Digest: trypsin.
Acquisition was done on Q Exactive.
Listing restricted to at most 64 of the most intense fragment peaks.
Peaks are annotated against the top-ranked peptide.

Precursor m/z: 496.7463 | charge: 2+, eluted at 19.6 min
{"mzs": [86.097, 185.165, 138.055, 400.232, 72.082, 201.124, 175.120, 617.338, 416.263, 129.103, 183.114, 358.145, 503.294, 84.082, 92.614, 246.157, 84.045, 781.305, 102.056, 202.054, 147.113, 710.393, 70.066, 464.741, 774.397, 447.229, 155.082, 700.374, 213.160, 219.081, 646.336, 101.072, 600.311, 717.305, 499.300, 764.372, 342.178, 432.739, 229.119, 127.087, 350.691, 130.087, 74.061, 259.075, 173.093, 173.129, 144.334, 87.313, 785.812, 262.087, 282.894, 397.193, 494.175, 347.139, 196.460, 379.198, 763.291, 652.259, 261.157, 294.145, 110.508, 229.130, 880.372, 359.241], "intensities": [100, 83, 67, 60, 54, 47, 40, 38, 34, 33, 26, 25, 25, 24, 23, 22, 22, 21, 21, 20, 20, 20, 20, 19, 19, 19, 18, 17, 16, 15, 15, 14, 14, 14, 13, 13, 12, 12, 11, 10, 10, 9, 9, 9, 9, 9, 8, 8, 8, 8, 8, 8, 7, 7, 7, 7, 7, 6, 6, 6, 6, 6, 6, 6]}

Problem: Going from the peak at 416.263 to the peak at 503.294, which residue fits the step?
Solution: Measured gap 87.031 versus residue mass 87.032: a match to serine (S).

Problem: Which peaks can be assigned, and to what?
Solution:
- 175.120: y1
- 246.157: y2
- 359.241: y3
- 416.263: y4
- 503.294: y5
- 617.338: y6
- 764.372: y7
- 229.119: b2
- 229.130: y2-NH3
- 600.311: y6-NH3
- 700.374: y7-CH4SO
- 358.145: b3-H2O
- 102.056: a1
- 201.124: a2
- 72.082: Imm-V
- 84.045: Imm-E-H2O
- 86.097: Imm-L/I

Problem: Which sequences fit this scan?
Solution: EVM[Oxidation]NSGIAR - confident
Probably mixed in: AM[Oxidation]QM[Oxidation]VPQR, charge 2, m/z 496.74; its peaks: b2 219.081, b3 347.139, y3 400.232, b4 494.175, y4 499.300, y5 646.336, y6 774.397